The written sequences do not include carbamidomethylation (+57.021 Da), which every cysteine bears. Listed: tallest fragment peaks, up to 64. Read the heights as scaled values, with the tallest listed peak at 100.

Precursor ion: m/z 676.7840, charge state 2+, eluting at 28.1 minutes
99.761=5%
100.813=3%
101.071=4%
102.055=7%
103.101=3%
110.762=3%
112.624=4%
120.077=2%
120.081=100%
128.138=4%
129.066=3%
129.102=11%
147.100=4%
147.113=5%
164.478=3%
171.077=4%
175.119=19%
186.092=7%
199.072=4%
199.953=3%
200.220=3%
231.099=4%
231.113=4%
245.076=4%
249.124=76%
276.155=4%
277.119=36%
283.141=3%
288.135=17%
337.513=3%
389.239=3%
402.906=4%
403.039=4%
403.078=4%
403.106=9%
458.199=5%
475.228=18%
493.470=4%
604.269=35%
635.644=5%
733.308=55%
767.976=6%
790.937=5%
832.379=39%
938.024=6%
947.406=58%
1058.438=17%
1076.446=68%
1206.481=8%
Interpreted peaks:
y1 +R	175.12
y4 +NGE	475.23
y5 +E	604.27
y6 +E	733.31
y7 +V	832.38
y8 +D	947.41
y9 +E	1076.45
b2 +FE	277.12
y4-NH3	458.20
y9-H2O	1058.44
a2	249.12
internal-ED	245.08
immonium E	102.06
immonium F	120.08
Top hit: FEEDVEENGER
Reliability: firm
Modified residues: none; Precursor mass error: +0.5 ppm; Cleavages seen: 7 of 10; Measured neutral mass: 1351.553 Da

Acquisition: Source species: Schistosoma mansoni. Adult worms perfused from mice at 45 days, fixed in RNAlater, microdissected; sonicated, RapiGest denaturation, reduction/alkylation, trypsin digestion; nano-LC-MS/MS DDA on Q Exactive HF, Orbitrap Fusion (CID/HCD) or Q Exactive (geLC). Sample conditions: material: esophageal fragment; time: adult, 45 days after mouse infection. Enzyme used for proteolysis: trypsin.